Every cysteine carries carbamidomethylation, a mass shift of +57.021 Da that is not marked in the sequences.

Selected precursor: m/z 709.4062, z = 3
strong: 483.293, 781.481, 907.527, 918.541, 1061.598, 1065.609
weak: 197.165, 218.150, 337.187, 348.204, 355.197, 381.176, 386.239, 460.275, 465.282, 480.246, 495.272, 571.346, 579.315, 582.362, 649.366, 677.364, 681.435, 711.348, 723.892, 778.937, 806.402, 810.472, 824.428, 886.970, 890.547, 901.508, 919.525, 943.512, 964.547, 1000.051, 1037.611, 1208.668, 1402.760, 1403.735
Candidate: KILSEPLHFPGPEVVPPAAK 99%
PTMs: none | Monoisotopic mass: 2125.1936 Da | Bond coverage: 12 of 19 | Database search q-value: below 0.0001 | From protein: non-specific serine/threonine protein kinase (SMACR_00815, A0A8S8ZXH6) | Stretches of unproven order: K1-E5, P6-L7, P17-A18, A19-K20
Annotation:
ion	m/z
y2	218.150
y4	386.239
y5	483.293
y6	582.362
y7	681.435
y8	810.472
y9	907.527
y10	964.547
y11	1061.598
y12	1208.668
b5	571.346
b7	781.481
b8	918.541
b9	1065.609
b8-NH3	901.508
a8	890.547
a9	1037.611
internal PPAA	337.187
internal PLH	348.204
internal PGPE	381.176
internal PGPEV	480.246
internal PLHF	495.272
internal PGPEVV	579.315

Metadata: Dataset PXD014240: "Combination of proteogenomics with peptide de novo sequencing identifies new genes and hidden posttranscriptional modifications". The sample was prepared from Sordaria macrospora. The sample: strain: R19027 (wild type); genotype: wild type; genome: PRJNA391581; material: mycelium; time: 7 days; medium: BMM liquid medium; method: trypsin digestion, pH 8. The proteins were cleaved with trypsin.